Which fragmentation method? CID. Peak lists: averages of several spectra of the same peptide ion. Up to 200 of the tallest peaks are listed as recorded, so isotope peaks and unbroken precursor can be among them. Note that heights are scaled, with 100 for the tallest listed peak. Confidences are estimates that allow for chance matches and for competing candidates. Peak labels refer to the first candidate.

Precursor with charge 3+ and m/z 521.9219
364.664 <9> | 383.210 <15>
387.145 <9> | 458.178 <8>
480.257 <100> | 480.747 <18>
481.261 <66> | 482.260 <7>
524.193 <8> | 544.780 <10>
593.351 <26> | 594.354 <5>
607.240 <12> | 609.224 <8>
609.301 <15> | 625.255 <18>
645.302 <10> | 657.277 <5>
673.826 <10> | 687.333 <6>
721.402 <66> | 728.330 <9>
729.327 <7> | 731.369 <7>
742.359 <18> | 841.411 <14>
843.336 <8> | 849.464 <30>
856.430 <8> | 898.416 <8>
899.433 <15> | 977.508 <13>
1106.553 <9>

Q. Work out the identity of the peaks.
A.
- y3, 383.210
- y4, 480.257
- y5, 593.351
- y6, 721.402
- y7, 849.464
- y8, 977.508
- y9, 1106.553
- b4, 458.178
- b7, 843.336
- y8-NH3²⁺, 480.747
- y9-H2O²⁺, 544.780
- y10-NH3²⁺, 609.301
- y11-NH3²⁺, 673.826
- int EQE, 387.145
- y4+i, 481.261
- y4+2i, 482.260
- y5+i, 594.354

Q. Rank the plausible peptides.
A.
  EAEQEQQQLPHAR	0.99

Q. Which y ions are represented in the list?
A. y3, y4, y5, y6, y7, y8 and y9.

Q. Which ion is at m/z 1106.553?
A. m/z 1106.553, ion y9, the last 9 residues (EQQQLPHAR), charge 1+.

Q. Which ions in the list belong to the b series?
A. b4 and b7.

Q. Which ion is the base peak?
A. m/z 480.257 is y4: the last 4 residues (PHAR), charge 1+.